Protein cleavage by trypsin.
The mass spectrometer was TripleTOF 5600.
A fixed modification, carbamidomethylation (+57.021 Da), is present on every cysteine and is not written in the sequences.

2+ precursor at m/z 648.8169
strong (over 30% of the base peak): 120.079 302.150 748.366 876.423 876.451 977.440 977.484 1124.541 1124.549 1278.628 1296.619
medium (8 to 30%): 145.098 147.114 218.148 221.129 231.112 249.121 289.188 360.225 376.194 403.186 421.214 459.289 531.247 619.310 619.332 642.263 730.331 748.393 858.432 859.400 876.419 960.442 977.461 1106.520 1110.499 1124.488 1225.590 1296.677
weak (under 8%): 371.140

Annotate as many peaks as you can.
120.08 is imm. F, 145.10 is a2, 147.11 is y1, 218.15 is y2, 221.13 is internal TF-CO, 231.11 is internal TF-H2O, 249.12 is internal TF, 289.19 is y3, 302.15 is b3-H2O, 360.23 is y4, 421.21 is b4, 459.29 is y5, 531.25 is b5-H2O, 619.33 is y6, 748.37 is y7, 859.40 is y8-NH3, 876.42 is y8, 960.44 is y9-NH3, 977.46 is y9, 1106.52 is y10-H2O, 1124.54 is y10, 1225.59 is y11, 1296.62 is precursor

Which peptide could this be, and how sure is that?
ATFTQECVAAAK
Certainty: 99%

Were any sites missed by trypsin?
No missed sites.